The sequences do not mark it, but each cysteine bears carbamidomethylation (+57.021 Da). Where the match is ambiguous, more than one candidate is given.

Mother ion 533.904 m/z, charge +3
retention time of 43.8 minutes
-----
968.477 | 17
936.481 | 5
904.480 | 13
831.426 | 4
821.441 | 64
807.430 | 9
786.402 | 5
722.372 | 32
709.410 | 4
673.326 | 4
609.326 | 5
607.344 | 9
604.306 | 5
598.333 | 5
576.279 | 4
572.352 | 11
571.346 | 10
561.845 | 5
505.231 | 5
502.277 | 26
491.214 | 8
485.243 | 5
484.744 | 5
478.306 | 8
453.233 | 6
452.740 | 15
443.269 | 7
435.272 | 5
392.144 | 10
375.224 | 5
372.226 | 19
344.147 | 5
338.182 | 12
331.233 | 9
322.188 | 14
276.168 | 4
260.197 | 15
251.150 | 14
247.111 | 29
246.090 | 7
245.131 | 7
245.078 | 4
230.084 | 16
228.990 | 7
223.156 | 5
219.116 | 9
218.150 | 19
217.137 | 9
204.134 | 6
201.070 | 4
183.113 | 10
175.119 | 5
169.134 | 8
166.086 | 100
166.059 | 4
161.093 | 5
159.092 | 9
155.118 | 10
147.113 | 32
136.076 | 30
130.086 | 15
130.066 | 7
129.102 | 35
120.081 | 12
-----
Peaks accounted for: none
Proposed peptide: unknown
A peptide near this m/z would explain some peaks: VM[Oxidation]VDEFLAK [z=2] - y1 = 147.113; y2 = 218.150; b2 = 247.111; y3 = 331.233; y4 = 478.306; y5 = 607.344; y6 = 722.372; y7 = 821.441; y8 = 968.477

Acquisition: Recorded for this sample: organism: Metallosphaera javensis and Candidatus Micrarchaeota ARM-1; material: whole cells; treatment: co-culture with symbiont ARM-1. The peptides result from digestion with trypsin. Recorded with HCD fragmentation (instrument: Orbitrap Exploris 480).